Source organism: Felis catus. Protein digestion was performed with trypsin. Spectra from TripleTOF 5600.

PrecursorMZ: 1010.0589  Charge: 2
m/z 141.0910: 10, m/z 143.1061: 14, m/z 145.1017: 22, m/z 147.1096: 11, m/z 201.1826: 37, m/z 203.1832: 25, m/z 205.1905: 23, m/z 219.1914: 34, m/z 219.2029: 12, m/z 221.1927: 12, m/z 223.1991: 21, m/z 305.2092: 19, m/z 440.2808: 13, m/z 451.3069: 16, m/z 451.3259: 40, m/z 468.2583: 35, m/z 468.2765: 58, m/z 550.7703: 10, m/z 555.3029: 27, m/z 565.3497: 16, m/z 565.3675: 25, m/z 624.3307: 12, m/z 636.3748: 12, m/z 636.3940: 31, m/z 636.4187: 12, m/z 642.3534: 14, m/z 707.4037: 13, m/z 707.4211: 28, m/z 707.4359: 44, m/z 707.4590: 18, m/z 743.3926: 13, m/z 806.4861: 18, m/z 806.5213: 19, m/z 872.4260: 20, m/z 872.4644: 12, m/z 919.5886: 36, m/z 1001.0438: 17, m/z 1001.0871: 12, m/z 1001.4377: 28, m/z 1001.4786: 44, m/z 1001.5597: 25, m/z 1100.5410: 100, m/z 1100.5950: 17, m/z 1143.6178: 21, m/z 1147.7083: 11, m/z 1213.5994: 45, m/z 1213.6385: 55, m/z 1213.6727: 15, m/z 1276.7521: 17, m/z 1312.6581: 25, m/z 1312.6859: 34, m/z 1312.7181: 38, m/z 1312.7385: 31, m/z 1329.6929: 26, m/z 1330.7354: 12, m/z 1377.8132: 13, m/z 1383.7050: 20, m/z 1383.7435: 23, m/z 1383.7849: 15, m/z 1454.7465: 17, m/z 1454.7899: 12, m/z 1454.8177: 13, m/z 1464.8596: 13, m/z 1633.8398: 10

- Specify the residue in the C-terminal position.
  K = lysine.

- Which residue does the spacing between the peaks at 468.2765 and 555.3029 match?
  Taking the difference yields 87.0264, in agreement with serine (S), residue mass 87.0320.

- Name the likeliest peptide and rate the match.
  #1 [+304.2054]-YSSTEEVLVAANK[+304.2054], 99%

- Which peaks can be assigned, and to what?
  440.2808 → a1
451.3259 → y1
468.2765 → b1
555.3029 → b2
565.3497 → y8-H2O++
565.3675 → y2
624.3307 → b3-H2O
636.3940 → y3
707.4359 → y4
743.3926 → b4
872.4260 → b5
919.5886 → y6
1001.0438 → p-H2O++
1001.4786 → b6
1001.5597 → p-NH3++
1100.5410 → b7
1147.7083 → y8
1213.6385 → b8
1276.7521 → y9
1312.6859 → b9
1377.8132 → y10
1383.7435 → b10
1454.7465 → b11

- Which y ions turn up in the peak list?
  y1, y2, y3, y4, y6, y8, y9 and y10.

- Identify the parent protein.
  VWFA domain-containing protein (ITGA1, A0ABI7XSL0), residues 238 to 250.

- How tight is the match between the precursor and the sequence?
  Using the theoretical m/z of 1010.0645, one obtains an error of -5.6 ppm.

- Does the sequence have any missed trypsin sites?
  Missed cleavages: none.